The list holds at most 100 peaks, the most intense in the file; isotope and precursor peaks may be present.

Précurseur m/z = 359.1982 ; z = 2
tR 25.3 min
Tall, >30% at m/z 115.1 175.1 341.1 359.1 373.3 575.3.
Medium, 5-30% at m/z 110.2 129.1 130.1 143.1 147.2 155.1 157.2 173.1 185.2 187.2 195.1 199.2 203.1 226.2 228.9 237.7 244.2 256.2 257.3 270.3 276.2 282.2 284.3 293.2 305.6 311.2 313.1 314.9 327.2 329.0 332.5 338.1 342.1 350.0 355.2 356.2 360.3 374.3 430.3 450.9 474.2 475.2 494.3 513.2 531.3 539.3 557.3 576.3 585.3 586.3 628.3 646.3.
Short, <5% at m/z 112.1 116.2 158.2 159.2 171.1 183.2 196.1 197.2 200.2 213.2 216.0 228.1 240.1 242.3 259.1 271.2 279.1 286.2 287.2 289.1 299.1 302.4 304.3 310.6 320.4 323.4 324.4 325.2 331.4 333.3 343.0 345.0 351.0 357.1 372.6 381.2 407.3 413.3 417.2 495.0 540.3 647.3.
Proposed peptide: AATTPTR - firm, 99%
Calculated mass: 716.3817 Da
Mass error: +0.2 ppm
Explained intensity: 40%
Cleavages seen: 6 of 6
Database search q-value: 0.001
Observed mass: 716.382 Da
Residues the ladder does not order: none
Matched peaks: 115.1 [a2], 143.1 [b2], 157.2 [y1-H2O], 175.1 [y1], 226.2 [b3-H2O], 244.2 [b3], 276.2 [y2], 327.2 [b4-H2O], 355.2 [y3-H2O], 356.2 [y3-NH3], 357.1 [y3-NH3 isotope], 373.3 [y3], 374.3 [y3 isotope], 474.2 [y4], 475.2 [y4 isotope], 557.3 [y5-H2O], 575.3 [y5], 576.3 [y5 isotope], 628.3 [y6-H2O], 646.3 [y6], 647.3 [y6 isotope]

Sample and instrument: The protease used was trypsin. Which fragmentation method? HCD. Low-resolution MS/MS; allow 0.5 m/z on fragment masses.